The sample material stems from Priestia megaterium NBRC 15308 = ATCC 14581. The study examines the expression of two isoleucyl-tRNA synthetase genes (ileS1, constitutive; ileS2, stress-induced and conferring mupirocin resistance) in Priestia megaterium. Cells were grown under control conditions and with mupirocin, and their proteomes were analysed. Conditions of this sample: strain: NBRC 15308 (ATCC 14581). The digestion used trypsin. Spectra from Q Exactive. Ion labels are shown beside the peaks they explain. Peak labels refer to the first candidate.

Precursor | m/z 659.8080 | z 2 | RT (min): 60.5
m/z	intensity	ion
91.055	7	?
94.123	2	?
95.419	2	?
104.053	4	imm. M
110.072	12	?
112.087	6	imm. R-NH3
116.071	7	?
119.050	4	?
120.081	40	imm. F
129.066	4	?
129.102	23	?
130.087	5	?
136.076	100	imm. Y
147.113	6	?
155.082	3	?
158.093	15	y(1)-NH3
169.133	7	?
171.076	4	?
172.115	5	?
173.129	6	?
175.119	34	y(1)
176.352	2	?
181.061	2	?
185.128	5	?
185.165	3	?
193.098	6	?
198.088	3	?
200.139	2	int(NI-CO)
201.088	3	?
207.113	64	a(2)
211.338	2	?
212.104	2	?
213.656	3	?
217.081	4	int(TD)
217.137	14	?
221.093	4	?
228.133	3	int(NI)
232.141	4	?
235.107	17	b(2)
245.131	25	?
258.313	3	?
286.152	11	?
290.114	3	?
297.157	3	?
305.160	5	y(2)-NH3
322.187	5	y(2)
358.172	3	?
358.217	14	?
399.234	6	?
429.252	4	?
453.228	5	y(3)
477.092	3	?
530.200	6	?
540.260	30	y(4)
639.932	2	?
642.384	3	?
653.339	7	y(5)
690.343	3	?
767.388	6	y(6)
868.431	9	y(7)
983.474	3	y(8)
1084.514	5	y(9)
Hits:
#1 AYTDTNISMFR [secure, 99%]
Formula: C57H87N15O19S | Error: -0.7 ppm | Intensity explained: 61% | Species: Priestia megaterium | Observed mass: 1317.601 Da | Residues whose order the peaks leave open: A1-Y2